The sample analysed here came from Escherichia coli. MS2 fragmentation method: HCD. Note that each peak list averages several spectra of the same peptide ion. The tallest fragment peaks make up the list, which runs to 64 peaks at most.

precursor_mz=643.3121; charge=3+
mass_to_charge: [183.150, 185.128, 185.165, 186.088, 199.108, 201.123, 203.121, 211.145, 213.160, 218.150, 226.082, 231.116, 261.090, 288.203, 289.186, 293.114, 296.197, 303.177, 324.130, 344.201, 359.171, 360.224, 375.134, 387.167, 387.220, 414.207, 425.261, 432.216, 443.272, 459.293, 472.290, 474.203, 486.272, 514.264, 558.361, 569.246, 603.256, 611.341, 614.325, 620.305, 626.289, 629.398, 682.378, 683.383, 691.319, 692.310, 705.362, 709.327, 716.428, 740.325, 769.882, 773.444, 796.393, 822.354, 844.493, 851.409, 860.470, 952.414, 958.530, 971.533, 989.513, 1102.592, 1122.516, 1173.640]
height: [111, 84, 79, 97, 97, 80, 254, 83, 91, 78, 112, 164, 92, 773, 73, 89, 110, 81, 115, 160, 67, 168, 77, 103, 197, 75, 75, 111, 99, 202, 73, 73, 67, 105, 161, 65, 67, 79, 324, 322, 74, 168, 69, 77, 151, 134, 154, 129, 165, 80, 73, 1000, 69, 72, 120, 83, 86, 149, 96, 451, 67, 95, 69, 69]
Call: QAGFSFAMEN(+0.98)AGSAVVAAAK [99%]
Modifications: deamidation on N10
Molecular formula: C84H130N22O28S
Share of listed intensity explained: 32%
Bonds covered: 10 of 19
Source protein: 5-amino-6-(5-phospho-D-ribitylamino)uracil phosphatase YbjI (ybjI, P75809)
Protein positions: 225-244
Protein's organism: Escherichia coli
Stretches of unproven order: Q1-A7, M8-N10, A19-K20
Fragment annotation:
- 201.123: y2-NH3
- 218.150: y2
- 289.186: y3
- 360.224: y4
- 387.167: b4-NH3
- 459.293: y5
- 474.203: b5-NH3
- 558.361: y6
- 629.398: y7
- 691.319: b7-H2O
- 692.310: b7-NH3
- 709.327: b7
- 716.428: y8
- 773.444: y9
- 822.354: b8-H2O
- 844.493: y10